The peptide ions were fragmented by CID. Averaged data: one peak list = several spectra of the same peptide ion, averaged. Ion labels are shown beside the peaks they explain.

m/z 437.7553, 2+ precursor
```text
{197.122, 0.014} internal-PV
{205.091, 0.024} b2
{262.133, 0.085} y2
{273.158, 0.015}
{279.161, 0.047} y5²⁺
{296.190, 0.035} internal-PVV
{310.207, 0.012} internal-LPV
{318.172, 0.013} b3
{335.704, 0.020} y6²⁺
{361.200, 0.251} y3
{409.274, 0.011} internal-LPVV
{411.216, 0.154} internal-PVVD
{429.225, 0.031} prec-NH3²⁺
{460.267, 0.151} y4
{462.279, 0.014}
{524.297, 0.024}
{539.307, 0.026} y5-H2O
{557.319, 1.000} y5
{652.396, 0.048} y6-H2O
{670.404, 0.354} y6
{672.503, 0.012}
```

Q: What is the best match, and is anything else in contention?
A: GFLPVVDK
Confidence: 0.99
Other candidates: none found

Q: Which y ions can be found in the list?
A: y2, y3, y4, y5 and y6.

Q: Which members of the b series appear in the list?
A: b2 and b3.

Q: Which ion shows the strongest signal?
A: Ion: y5. m/z: 557.319. Corresponds to the last 5 residues (PVVDK), charge 1+.

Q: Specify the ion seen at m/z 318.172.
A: m/z 318.172 is assigned as b3, that is, the first 3 residues (GFL), charge 1+.